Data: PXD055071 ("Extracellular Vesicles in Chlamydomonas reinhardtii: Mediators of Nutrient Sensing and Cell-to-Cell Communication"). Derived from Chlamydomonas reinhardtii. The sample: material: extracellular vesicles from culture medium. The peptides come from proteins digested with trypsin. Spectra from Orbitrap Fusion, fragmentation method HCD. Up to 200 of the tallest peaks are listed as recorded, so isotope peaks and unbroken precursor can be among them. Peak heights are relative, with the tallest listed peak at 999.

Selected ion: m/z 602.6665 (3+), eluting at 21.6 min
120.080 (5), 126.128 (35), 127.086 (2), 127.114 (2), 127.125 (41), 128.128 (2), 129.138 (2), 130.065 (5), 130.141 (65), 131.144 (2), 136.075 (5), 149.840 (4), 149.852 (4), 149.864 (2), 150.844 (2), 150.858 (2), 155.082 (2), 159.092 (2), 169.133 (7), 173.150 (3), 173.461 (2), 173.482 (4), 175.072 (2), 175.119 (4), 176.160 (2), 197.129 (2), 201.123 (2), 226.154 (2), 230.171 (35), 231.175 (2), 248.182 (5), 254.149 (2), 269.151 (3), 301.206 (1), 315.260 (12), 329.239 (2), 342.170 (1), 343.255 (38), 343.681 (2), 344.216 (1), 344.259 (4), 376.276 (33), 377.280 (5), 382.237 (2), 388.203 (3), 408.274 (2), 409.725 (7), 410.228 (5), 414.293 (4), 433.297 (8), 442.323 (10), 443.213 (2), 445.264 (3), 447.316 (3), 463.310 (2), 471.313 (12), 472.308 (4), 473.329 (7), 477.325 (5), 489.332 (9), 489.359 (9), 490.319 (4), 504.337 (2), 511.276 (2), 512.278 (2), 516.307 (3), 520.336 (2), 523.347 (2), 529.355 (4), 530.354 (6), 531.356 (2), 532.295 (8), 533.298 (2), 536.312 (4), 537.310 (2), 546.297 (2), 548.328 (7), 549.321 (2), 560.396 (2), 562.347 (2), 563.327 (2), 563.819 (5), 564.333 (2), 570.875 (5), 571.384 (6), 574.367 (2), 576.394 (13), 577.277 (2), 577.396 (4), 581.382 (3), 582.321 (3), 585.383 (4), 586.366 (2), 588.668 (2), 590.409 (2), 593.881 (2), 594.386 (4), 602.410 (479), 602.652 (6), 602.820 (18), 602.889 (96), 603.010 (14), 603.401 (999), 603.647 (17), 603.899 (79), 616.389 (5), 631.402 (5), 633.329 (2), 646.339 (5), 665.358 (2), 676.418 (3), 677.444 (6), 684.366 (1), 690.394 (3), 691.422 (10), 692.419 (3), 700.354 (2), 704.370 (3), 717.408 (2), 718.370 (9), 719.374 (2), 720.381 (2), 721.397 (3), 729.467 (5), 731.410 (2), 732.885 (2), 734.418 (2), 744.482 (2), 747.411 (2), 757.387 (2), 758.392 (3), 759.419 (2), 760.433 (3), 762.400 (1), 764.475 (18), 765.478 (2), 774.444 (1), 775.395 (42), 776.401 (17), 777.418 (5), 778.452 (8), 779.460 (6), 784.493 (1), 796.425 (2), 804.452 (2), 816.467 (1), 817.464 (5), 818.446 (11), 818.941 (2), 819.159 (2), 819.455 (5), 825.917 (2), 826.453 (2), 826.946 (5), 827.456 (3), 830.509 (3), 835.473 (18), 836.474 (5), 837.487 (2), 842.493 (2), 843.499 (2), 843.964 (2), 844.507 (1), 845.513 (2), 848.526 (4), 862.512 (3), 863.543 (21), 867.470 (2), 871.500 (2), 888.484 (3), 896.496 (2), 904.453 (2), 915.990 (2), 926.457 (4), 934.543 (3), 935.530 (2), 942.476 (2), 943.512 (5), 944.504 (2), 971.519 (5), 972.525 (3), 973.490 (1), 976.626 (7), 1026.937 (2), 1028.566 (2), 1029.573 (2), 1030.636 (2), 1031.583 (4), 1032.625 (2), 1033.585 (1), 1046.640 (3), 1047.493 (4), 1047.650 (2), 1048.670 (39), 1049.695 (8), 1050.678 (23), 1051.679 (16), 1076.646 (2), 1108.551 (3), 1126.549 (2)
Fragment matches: 376.276 = y1 | 489.359 = y2 | 576.394 = y3 | 691.422 = y4 | 778.452 = y5 | 835.473 = y6 | 934.543 = y7 | 1031.583 = y8 | 516.307 = y8 2+ | 445.264 = b2 | 532.295 = b3 | 718.370 = b4 | 775.395 = b5 | 971.519 = b7 | 760.433 = y5-H2O | 817.464 = y6-H2O | 818.446 = y6-NH3 | 409.725 = y6-NH3 2+ | 700.354 = b4-H2O | 757.387 = b5-H2O | 254.149 = int. GPV | 159.092 = imm(W) | 230.171 = cleaved tag | 126.128 = reporter ion | 127.125 = reporter ion | 128.128 = reporter ion | 129.138 = reporter ion | 130.141 = reporter ion | 131.144 = reporter ion | 231.175 = cleaved tag iso1 | 377.280 = y1 iso1 | 410.228 = y6-NH3 2+ iso1 | 533.298 = b3 iso1 | 577.396 = y3 iso1 | 692.419 = y4 iso1 | 719.374 = b4 iso1 | 776.401 = b5 iso1 | 779.460 = y5 iso1 | 819.455 = y6-NH3 iso1 | 836.474 = y6 iso1 | 972.525 = b7 iso1
Proposed peptide: [+229.1629]-SQSWGPVGSN[+0.9840]SLK[+229.1629]
Reliability: 99%
Modified residues: a TMT 6/10/11-plex tag on the N-terminus, deamidation on N10 and a TMT 6/10/11-plex tag on K13 | Formula: C74[13C]8H130N18[15N]2O25 | Precursor error: +2.9 ppm | Intensity explained: 16% | Protein match: Pherophorin domain-containing protein (CHLRE_24g755997v5, A0A2K3CN56) | Organism: Chlamydomonas reinhardtii | Observed mass: 1804.978 Da | Stretches of unproven order: S1-Q2